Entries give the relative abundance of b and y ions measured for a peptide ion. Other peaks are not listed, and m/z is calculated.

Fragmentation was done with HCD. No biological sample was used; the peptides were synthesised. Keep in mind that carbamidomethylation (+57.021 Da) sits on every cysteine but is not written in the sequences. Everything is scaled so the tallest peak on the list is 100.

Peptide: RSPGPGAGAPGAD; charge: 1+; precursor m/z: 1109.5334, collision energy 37
244.140 [26] [b2] 359.156 [100] [y4] 398.215 [15] [b4] 430.193 [10] [y5] 680.347 [19] [b8] 712.326 [20] [y9] 751.385 [24] [b9] 769.348 [13] [y10]
866.400 [59] [y11] 905.459 [9] [b11] 976.496 [23] [b12]

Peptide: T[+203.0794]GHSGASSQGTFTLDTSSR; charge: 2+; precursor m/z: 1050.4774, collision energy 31
450.231 [54] [y4] 565.258 [22] [y5] 678.342 [8] [y6] 779.389 [8] [y7] 869.903 [100] [y17^2] 898.414 [7] [y18^2] 926.458 [8] [y8] 1084.527 [23] [y10]
1299.618 [20] [y12] 1386.650 [18] [y13] 1457.687 [7] [y14] 1514.708 [20] [y15] 1601.740 [25] [y16]

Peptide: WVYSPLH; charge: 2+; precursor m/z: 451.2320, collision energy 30
156.077 [100] [y1] 269.161 [10] [y2] 286.155 [16] [b2] 366.214 [85] [y3] 453.246 [35] [y4] 616.309 [58] [y5] 715.377 [25] [y6]